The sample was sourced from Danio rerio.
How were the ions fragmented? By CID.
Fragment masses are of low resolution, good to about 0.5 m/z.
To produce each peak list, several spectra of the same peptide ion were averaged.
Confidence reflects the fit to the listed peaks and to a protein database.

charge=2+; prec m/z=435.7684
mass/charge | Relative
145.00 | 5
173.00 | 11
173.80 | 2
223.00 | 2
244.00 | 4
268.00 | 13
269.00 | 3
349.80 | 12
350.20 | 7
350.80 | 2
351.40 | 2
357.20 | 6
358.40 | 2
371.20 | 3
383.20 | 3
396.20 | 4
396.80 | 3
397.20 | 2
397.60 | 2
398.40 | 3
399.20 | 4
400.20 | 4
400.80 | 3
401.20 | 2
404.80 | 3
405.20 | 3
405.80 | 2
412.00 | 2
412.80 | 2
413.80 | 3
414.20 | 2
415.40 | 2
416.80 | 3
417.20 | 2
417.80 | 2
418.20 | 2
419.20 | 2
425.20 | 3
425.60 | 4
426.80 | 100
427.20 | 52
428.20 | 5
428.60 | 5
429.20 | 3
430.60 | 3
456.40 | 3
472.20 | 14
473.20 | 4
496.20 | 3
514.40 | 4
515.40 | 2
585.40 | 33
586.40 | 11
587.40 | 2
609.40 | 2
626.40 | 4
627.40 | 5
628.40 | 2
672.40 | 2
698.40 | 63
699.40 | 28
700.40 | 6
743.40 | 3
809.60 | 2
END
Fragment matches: y3 = 357.20; y4 = 472.20; y5 = 585.40; y6 = 698.40; y6(2+) = 349.80; b2 = 173.00; b4 = 399.20; b6 = 627.40; b3-H2O = 268.00; b5-H2O = 496.20; b6-H2O = 609.40; a2 = 145.00; a4 = 371.20; prec-H2O(2+) = 426.80; y3 M+1 = 358.40; y4 M+1 = 473.20; y5 M+1 = 586.40; b6 M+1 = 628.40; y6 M+1 = 699.40
Candidate: ATLIDLPK
Probability correct: 99%
Elemental formula: C40H71N9O12
Theoretical neutral mass: 869.5222 Da
Matched intensity: 64%
Bond coverage: 5 of 7
Order not shown by the fragments: A1-T2, P7-K8